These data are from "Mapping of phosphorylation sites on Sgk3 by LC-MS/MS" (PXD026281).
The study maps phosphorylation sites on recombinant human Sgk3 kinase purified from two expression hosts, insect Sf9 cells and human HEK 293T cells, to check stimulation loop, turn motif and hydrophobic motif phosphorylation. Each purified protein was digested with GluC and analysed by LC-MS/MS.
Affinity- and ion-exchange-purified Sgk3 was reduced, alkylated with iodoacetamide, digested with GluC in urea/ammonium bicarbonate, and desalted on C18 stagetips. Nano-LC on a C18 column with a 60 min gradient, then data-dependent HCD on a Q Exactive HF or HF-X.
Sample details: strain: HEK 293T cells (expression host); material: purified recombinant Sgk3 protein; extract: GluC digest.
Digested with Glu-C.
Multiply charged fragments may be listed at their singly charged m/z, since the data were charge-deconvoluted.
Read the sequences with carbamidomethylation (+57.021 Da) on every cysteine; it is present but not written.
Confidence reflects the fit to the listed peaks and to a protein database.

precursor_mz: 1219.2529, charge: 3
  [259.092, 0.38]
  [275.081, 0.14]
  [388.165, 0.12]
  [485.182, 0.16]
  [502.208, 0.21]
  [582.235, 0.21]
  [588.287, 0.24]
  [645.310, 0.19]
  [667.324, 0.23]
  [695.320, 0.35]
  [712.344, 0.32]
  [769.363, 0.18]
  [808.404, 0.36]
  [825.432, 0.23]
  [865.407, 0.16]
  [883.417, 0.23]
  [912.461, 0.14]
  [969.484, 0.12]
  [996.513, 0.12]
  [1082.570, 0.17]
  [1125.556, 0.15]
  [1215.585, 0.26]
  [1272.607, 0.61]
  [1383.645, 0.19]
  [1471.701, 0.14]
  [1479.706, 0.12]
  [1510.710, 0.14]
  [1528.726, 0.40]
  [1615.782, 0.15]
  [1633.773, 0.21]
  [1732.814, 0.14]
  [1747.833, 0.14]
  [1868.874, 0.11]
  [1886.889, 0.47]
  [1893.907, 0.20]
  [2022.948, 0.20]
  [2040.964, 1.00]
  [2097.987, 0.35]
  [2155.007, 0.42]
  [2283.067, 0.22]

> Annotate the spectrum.
259.092	y2-H2O
275.081	internal-CN
388.165	b3
485.182	b4-NH3
502.208	b4
582.235	b5-NH3
588.287	y5
645.310	y6
695.320	b6-NH3
712.344	b6
808.404	b7-NH3
825.432	b7
912.461	b8
969.484	b9
1082.570	b10
1215.585	y13
1272.607	y14
1383.645	y15-NH3
1471.701	y16
1510.710	y17-H2O
1528.726	y17
1615.782	b16
1633.773	b36 2+
1732.814	y19
1868.874	y21-H2O
1886.889	y21
2022.948	y23-H2O
2040.964	y23
2097.987	y24
2155.007	y25
2283.067	y27

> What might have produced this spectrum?
  QVCNPIISGLYQGAGGPGPGGFGAQGPKGGSGSGPTIEE: 99%

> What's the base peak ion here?
What appears at m/z 2040.964 is y23, namely the last 23 residues (PGPGGFGAQGPKGGSGSGPTIEE), charge 1+.

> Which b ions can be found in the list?
b3, b4, b6, b7, b8, b9, b10, b16 and b36.

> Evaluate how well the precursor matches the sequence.
m/z (calc) = 1219.2530; error = -0.1 ppm.